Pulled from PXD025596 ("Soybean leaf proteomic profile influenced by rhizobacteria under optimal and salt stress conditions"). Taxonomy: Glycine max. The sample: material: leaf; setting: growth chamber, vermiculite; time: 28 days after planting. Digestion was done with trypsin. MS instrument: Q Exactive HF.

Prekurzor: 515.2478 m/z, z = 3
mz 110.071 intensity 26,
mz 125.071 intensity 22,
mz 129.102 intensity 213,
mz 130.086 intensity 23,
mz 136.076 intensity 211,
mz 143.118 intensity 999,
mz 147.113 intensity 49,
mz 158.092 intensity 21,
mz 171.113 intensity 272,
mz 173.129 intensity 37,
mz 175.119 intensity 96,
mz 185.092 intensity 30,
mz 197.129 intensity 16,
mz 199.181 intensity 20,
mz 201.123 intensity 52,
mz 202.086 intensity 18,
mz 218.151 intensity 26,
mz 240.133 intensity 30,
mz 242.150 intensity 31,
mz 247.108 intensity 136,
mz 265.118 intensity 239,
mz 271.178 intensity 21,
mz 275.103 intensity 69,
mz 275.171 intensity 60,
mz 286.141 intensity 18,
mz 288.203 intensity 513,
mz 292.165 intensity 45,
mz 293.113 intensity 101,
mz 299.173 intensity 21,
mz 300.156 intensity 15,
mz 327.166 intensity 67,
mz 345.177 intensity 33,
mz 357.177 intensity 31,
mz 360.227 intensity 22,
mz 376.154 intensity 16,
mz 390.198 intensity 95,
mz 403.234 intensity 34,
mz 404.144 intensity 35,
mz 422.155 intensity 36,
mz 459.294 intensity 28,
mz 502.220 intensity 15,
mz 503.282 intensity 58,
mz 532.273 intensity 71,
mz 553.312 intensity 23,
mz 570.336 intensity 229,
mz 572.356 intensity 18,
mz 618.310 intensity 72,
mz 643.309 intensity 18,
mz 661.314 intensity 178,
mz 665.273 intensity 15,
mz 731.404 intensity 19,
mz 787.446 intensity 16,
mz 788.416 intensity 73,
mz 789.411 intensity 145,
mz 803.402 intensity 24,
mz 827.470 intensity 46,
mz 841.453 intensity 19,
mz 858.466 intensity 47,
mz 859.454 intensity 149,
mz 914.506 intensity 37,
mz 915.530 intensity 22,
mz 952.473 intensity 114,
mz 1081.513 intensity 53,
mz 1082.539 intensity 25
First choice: GIEYEYKEEDLR (confidence 0.99)
Chemical formula: C68H102N16O25 | Theoretical neutral mass: 1542.7202 Da | Error: +0.9 ppm | Matched intensity: 62% | Backbone bonds with an ion: 10 of 11 | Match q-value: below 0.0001 | Precursor neutral mass: 1542.722 Da | Residues the ladder does not order: G1-I2
Annotation:
- 136.076: imm. Y
- 143.118: a2
- 158.092: y1-NH3
- 171.113: b2
- 175.119: y1
- 265.118: internal EY-CO
- 271.178: y2-NH3
- 275.103: internal EY-H2O
- 288.203: y2
- 292.165: internal YK
- 293.113: internal EY
- 300.156: b3
- 403.234: y3
- 404.144: internal EYE-H2O
- 422.155: internal EYE
- 532.273: y4
- 643.309: y5-H2O
- 661.314: y5
- 789.411: y6
- 952.473: y7
- 1081.513: y8